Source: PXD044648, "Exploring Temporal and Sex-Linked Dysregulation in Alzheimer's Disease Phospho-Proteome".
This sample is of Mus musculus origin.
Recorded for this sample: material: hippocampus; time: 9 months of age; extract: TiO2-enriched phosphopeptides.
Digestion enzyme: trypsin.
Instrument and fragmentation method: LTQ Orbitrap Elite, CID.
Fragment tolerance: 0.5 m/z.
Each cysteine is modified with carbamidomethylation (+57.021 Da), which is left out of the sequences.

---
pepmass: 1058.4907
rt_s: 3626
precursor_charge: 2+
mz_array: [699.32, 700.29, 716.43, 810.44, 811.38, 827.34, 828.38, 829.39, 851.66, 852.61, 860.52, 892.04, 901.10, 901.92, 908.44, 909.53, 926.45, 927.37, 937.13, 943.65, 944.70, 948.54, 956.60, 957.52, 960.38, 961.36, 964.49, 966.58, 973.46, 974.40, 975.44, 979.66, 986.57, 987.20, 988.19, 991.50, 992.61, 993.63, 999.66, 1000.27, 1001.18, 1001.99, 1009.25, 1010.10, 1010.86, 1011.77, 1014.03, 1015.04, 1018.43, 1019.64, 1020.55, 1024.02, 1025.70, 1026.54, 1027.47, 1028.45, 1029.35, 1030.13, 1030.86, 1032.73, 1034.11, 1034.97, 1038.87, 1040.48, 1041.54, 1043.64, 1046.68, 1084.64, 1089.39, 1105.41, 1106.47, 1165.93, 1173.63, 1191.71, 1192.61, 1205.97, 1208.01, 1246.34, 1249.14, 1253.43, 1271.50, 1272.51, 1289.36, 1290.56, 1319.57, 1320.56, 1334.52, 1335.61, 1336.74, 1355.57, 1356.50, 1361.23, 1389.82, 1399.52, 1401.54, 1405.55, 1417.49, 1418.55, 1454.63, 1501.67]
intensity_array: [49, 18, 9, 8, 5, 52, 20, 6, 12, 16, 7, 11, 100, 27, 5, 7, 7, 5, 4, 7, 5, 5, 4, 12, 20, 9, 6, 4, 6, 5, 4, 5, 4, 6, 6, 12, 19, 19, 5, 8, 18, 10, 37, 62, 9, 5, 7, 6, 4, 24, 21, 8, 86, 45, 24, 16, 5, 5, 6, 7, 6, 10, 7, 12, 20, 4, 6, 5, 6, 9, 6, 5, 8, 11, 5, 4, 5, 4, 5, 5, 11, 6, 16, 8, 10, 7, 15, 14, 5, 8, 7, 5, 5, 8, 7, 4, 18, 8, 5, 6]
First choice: DSLPSDS[Phospho]PPITVQPQANNR
Est. probability: 0.95
Other possibilities: DSLPS[Phospho]DSPPITVQPQANNR (0.05)
Formula: C85H139N26O35P
Theoretical neutral mass: 2114.9634 Da
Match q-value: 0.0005
From protein: Late secretory pathway protein AVL9 homolog (Avl9, Q80U56)
Protein positions: 362-380
Taxon: Mus musculus
Precursor neutral mass: 2114.967 Da
Ion assignments (best match): 699.32 y6; 700.29 y6 iso1; 827.34 y7; 828.38 y7 iso1; 901.10 y16++; 926.45 y8; 927.37 y8 iso1; 957.52 y17++; 1001.18 y18++; 1009.25 p-H3PO4++; 1027.47 y9; 1028.45 y9 iso1; 1089.39 b10; 1271.50 b12-H2O; 1272.51 b12-H2O iso1; 1289.36 b12; 1319.57 b13-H3PO4; 1320.56 b13-H3PO4 iso1; 1334.52 y12; 1335.61 y12 iso1; 1399.52 b13-H2O; 1417.49 b13; 1418.55 b13 iso1; 1501.67 y13